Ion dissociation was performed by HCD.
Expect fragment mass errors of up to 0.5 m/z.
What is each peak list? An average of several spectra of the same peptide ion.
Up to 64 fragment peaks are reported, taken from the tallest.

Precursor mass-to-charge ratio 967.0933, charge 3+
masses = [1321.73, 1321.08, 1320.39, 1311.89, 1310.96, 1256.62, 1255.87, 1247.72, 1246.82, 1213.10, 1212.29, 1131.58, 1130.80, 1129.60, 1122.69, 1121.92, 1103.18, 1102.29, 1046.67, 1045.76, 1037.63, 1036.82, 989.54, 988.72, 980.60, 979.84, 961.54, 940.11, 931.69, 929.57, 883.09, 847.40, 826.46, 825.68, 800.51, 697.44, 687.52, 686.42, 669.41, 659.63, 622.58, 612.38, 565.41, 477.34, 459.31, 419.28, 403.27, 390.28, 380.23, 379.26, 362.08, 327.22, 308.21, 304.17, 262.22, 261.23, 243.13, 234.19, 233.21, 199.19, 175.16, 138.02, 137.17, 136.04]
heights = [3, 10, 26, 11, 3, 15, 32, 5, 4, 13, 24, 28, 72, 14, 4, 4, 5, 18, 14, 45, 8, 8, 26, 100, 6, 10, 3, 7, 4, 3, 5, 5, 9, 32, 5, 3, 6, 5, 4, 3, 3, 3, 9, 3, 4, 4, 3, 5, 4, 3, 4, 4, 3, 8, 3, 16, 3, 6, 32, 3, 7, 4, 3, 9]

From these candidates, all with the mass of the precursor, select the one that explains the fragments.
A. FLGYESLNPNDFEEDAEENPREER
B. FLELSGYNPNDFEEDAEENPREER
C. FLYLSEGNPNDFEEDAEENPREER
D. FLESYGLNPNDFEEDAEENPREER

FLESYGLNPNDFEEDAEENPREER, choice D.

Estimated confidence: 99%
Peak identities: immonium Y (136.04), y1 (175.16), a2 (233.21), b2-H2O (243.13), b2 (261.23), y2 (304.17), b3 (390.28), b4-H2O (459.31), b4 (477.34), y9++ (565.41), a5 (612.38), y5 (686.42), y11++ (687.52), b6 (697.44), y6 (800.51), y13++ (825.68), y14++ (883.09), y7 (929.57), y15++ (940.11), y16-H2O++ or y16-NH3++ (979.84), y16++ (988.72), y17++ (1045.76), y18++ (1102.29), y9 (1129.60), y19++ (1130.80), y20++ (1212.29), y21++ (1255.87), y22++ (1320.39)